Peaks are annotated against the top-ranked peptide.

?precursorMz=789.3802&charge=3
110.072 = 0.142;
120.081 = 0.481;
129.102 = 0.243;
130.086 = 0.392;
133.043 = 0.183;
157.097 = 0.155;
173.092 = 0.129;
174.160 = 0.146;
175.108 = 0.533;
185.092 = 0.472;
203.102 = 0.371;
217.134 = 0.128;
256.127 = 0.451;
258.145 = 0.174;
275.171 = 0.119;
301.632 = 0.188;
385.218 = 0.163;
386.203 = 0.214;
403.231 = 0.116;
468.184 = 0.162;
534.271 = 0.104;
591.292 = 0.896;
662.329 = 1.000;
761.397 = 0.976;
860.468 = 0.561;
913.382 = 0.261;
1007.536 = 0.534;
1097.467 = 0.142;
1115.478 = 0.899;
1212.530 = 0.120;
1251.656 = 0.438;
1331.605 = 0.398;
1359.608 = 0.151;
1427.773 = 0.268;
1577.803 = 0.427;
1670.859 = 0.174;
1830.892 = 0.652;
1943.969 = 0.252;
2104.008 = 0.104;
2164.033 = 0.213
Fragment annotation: 275.171 y2+ +QK, 403.231 y3+ +Q, 534.271 y4+ +M, 591.292 y5+ +G, 662.329 y6+ +A, 761.397 y7+ +V, 860.468 y8+ +V, 1007.536 y9+ +F, 1251.656 y11+ +PF, 2164.033 y19+, 203.102 b2+ +TT, 1115.478 b10+, 1212.530 b11+ +P, 1359.608 b12+ +F, 129.102 y1-H2O+, 130.086 y1-NH3+, 258.145 y2-NH3+, 385.218 y3-H2O+, 386.203 y3-NH3+, 185.092 b2-H2O+, 256.127 b3-H2O+, 1097.467 b10-H2O+, 175.108 a2+, 1331.605 a12+, 173.092 internal TA, 468.184 internal SEHN, 110.072 immonium H, 120.081 immonium F, 133.043 immonium C(cam)
Putative peptide: TTATC[+57.0215]ISEHNPFFVVAGMQQK [confident]
PTMs: carbamidomethylation on C5
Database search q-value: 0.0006
Protein's organism: Xenopus laevis
Measured neutral mass: 2365.119 Da
Specificity: one end was not made by the enzyme
Residues the ladder does not order: A3-N10, Q20-K21

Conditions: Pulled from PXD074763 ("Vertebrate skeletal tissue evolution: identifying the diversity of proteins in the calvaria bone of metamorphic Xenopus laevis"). The sample was sourced from Xenopus laevis. The sample: material: calvaria bone (frontoparietal); time: stage NF60 (metamorphic tadpole). Digestion enzyme: trypsin. Acquisition was done on Q Exactive HF-X. Fragment m/z values are singly charged equivalents where a charge could be assigned, and as recorded otherwise.